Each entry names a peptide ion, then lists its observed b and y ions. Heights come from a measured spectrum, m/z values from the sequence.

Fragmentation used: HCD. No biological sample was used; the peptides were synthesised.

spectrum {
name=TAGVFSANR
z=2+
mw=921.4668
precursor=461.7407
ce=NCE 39
M/Z  Relative  assignment
173.09  9  b2
175.12  44  y1
329.18  16  b4
360.20  13  y3
447.23  47  y4
594.30  100  y5
}

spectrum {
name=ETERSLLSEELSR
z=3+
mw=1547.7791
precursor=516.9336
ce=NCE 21
M/Z  Relative  assignment
175.12  9  y1
262.15  15  y2
317.16  7  y5^2
358.68  9  b6^2
360.68  34  y6^2
375.24  24  y3
415.22  13  b7^2
417.22  24  y7^2
458.74  10  b8^2
504.28  54  y4
633.32  38  y5
659.85  8  y11^2
716.36  22  b6
720.35  100  y6
829.44  17  b7
833.44  27  y7
916.47  6  b8
}

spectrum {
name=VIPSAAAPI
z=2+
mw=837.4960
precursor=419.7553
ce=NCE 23
M/Z  Relative  assignment
132.10  48  y1
213.16  40  b2
229.15  100  y2
610.36  21  b7
626.35  60  y7
}

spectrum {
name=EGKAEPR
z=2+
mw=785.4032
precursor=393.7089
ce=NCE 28
M/Z  Relative  assignment
175.12  40  y1
272.17  100  y2
300.68  12  y5^2
329.19  20  y6^2
401.21  16  y3
472.25  49  y4
515.25  5  b5
600.35  3  y5
657.37  4  y6
}

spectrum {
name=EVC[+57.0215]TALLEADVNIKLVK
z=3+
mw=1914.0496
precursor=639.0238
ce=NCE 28
M/Z  Relative  assignment
147.11  59  y1
229.12  45  b2
246.18  8  y2
359.27  8  y3
389.15  7  b3
407.28  12  y7^2
487.36  7  y4
500.31  30  y9^2
564.83  44  y10^2
600.44  7  y5
621.38  100  y11^2
677.92  77  y12^2
713.44  78  y13^2
763.96  85  y14^2
813.56  12  y7
835.45  32  b15^2
843.98  100  y15^2
928.58  29  y8
999.62  55  y9
1128.66  54  y10
1241.75  33  y11
}

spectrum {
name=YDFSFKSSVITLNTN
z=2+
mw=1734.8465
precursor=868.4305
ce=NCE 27
M/Z  Relative  assignment
133.06  22  y1
234.11  100  y2
279.10  41  b2
348.15  72  y3
426.17  15  b3
461.24  21  y4
513.20  14  b4
531.25  2  b9^2
562.28  33  y5
587.79  6  b10^2
638.32  31  b11^2
660.27  16  b5
675.37  14  y6
694.86  6  b12^2
751.88  10  b13^2
788.36  16  b6
802.40  61  b14^2
875.39  17  b7
962.43  14  b8
1061.49  52  b9
1076.59  9  y10
1174.58  93  b10
1223.66  6  y11
1275.63  55  b11
1310.70  8  y12
1388.71  49  b12
1457.76  2  y13
1502.75  19  b13
}

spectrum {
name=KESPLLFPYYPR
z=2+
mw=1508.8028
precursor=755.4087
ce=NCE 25
M/Z  Relative  assignment
175.12  3  y1
258.14  15  b2
272.17  15  y2
345.18  47  b3
435.24  5  y3
442.23  1  b4
538.29  3  b9^2
555.31  10  b5
583.32  14  y9^2
598.30  3  y4
626.84  29  y10^2
668.40  36  b6
691.36  2  y11^2
695.35  100  y5
815.47  45  b7
842.42  74  y6
912.52  2  b8
955.50  25  y7
1068.59  7  y8
1165.64  58  y9
1238.65  6  b10
1252.67  40  y10
1381.72  19  y11
}

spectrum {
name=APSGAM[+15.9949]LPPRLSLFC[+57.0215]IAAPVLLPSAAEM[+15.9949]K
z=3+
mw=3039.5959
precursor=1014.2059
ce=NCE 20
M/Z  Relative  assignment
169.10  2  b2
531.22  5  b6
586.32  21  y11^2
621.84  8  y12^2
644.31  9  b7
749.35  31  y7
807.91  15  b15^2
862.43  11  y8
864.45  27  b16^2
899.97  41  b17^2
935.49  100  b18^2
975.52  7  y9
1033.55  9  b20^2
1090.09  13  b21^2
1107.60  9  b11
1146.63  16  b22^2
1171.64  78  y11
1194.63  5  b12
1199.16  9  y22^2
1242.68  15  y12
1313.71  11  y13
1798.93  5  b17
}

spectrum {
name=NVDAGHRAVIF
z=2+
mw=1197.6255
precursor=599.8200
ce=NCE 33
M/Z  Relative  assignment
166.09  28  y1
214.12  40  b2
279.17  34  y2
329.15  18  b3
371.72  3  y6^2
375.69  7  b7^2
400.18  4  b4
411.20  37  b8^2
435.75  6  y8^2
460.74  63  b9^2
493.26  16  y9^2
517.28  23  b10^2
542.80  4  y10^2
605.38  9  y5
742.44  9  y6
799.46  30  y7
821.40  6  b8
870.49  30  y8
920.47  18  b9
985.52  100  y9
1033.55  3  b10
}

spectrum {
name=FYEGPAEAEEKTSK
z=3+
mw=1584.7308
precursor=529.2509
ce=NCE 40
M/Z  Relative  assignment
147.11  83  y1
234.14  46  y2
311.14  42  b2
335.19  66  y3
396.71  7  y7^2
461.23  4  y8^2
463.29  45  y4
496.75  8  y9^2
497.20  6  b4
545.27  50  y10^2
573.79  43  y11^2
592.33  43  y5
638.31  10  y12^2
721.37  49  y6
792.41  100  y7
921.45  67  y8
992.49  46  y9
1089.54  6  y10
1146.56  14  y11
}

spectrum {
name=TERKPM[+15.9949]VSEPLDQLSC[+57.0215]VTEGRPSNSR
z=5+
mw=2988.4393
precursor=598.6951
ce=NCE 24
M/Z  Relative  assignment
231.10  1  b2
358.69  1  y6^2
387.20  4  b3
387.20  4  y7^2
391.20  2  b10^3
421.54  3  y11^3
428.89  2  b11^3
450.55  7  y12^3
451.73  3  y8^2
467.23  8  b12^3
473.24  2  b8^2
488.24  4  y13^3
502.25  23  y9^2
509.92  2  b13^3
530.93  1  y14^3
537.77  25  b9^2
547.62  4  b14^3
551.78  24  y10^2
560.28  1  y5
569.27  1  y15^3
576.63  5  b15^3
586.29  17  b10^2
631.80  39  y11^2
642.83  29  b11^2
675.31  100  y12^2
700.35  22  b12^2
731.86  26  y13^2
764.38  42  b13^2
795.89  5  y14^2
820.92  4  b14^2
853.40  5  y15^2
864.44  1  b15^2
944.45  1  b16^2
1074.52  1  b9
}

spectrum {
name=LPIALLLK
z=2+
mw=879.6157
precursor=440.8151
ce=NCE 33
M/Z  Relative  assignment
147.11  7  y1
211.14  13  b2
260.20  5  y2
324.23  1  b3
335.75  1  y6^2
373.28  4  y3
384.27  100  y7^2
395.27  8  b4
486.36  4  y4
508.35  9  b5
557.40  27  y5
621.43  4  b6
670.49  21  y6
767.54  17  y7
}